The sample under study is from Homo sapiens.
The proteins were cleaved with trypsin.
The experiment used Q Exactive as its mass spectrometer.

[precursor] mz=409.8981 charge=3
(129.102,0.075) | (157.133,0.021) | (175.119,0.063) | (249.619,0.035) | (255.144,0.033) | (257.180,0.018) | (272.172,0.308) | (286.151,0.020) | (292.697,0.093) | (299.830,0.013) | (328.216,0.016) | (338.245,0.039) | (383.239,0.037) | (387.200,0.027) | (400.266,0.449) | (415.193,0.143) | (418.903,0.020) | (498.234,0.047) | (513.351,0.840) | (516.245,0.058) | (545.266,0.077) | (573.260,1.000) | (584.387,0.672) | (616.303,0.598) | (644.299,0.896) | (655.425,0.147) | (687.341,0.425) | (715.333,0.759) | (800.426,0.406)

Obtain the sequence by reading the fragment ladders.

The precursor at m/z 409.8981, charge 3+, has a neutral mass of 1226.672 Da.

y series | from C-terminus | start H2O + H+ (19.018):
y1 175.119: +156.101 = R
y2 272.172: +97.053 = P
y3 400.266: +128.094 = K
y4 513.351: +113.085 = L/I
y5 584.387: +71.036 = A
y6 655.425: +71.038 = A
MH+ - last y ion: 572.25 = a gap that this step does not resolve

b series, read from the N-terminus, beginning at a proton (1.007):
b2 286.151: +285.144 = a gap consistent with E + R, or V + W
b3 415.193: +129.042 = E
b4 516.245: +101.052 = T
b5 573.260: +57.015 = G
b6 644.299: +71.039 = A
b7 715.333: +71.034 = A

So far the sequence reads {285.144}ETGAALKPR, with masses in place of the unread parts. L is written for L/I.

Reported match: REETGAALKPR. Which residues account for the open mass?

285.144 = RE (calculated 285.144)
Its calculated mass is 1226.673 Da, and the precursor gives 1226.672.

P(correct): 99%
What each peak is: y1 (175.119) | b4-H2O++ (249.619) | y2-NH3 (255.144) | y4++ (257.180) | y2 (272.172) | b2 (286.151) | y5++ (292.697) | y6++ (328.216) | y3-NH3 (383.239) | a3 (387.200) | y3 (400.266) | b3 (415.193) | b4-H2O (498.234) | y4 (513.351) | b4 (516.245) | a5 (545.266) | b5 (573.260) | y5 (584.387) | a6 (616.303) | b6 (644.299) | y6 (655.425) | a7 (687.341) | b7 (715.333)